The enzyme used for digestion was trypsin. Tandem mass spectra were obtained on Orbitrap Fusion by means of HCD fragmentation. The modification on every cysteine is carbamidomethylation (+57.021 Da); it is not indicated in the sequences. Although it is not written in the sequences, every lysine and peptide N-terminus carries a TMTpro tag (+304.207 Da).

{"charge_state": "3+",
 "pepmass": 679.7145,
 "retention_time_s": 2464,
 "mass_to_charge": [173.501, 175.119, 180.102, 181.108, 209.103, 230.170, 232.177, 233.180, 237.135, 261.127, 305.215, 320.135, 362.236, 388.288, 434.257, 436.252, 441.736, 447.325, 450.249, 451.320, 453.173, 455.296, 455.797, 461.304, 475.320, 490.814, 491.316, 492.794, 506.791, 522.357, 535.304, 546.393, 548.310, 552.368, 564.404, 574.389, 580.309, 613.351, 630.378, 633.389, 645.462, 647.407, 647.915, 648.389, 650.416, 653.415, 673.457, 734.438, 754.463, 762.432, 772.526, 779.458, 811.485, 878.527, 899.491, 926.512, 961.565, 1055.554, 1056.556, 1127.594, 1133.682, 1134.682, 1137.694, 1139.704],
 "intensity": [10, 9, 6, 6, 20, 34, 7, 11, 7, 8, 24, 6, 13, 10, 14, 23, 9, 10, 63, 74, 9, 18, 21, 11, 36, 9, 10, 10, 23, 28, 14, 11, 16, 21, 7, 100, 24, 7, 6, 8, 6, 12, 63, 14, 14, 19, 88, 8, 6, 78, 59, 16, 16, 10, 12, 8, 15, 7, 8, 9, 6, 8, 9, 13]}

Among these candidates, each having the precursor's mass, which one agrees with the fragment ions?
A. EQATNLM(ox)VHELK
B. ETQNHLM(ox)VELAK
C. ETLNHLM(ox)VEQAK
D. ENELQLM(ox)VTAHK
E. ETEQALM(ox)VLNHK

It's C: ETLNHLM(ox)VEQAK. b and y ions matched to peaks: 3 for A, 4 for B, 13 for C, 3 for D and 3 for E.

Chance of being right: 0.99
Identified fragments:
- cleaved tag, 305.22
- b1, 434.26
- b5-NH3(2+), 441.74
- b5(2+), 450.25
- y1, 451.32
- b6(2+), 506.79
- y2, 522.36
- b2, 535.30
- b7(2+), 580.31
- b3-H2O, 630.38
- y3-NH3, 633.39
- b3, 648.39
- y3, 650.42
- a4, 734.44
- b4, 762.43
- y4, 779.46
- y5, 878.53
- b5, 899.49
- y6-CH4SO, 961.57